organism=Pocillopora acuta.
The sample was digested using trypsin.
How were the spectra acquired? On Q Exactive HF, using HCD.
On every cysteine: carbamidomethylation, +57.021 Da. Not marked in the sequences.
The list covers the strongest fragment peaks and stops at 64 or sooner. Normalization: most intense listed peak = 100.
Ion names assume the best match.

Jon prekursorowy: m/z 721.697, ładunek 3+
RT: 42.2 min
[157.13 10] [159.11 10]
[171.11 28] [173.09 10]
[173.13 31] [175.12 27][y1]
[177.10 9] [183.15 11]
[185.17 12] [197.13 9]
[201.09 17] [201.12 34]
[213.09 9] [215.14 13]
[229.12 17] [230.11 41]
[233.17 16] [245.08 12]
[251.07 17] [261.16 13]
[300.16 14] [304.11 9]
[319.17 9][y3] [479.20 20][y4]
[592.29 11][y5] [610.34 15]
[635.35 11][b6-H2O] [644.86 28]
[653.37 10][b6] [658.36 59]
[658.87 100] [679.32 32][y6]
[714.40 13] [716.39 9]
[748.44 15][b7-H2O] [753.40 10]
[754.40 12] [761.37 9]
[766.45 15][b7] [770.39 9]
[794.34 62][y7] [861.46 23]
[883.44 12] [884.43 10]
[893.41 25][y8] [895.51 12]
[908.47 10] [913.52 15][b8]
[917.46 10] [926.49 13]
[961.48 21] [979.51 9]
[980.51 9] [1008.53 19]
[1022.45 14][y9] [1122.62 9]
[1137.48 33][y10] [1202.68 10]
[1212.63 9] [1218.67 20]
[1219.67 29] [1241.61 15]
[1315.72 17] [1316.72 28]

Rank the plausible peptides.
ENKPAIIFIDEVDSLCGSR
Chance of being right: 0.99
Likely co-fragmented peptide: VAEEADDDPPLFFFYTKR, 3+, precursor 720.68. Ions: b2 171.11, b3 300.16, y6 861.46, y7 1008.53, y9 1218.67, y10 1315.72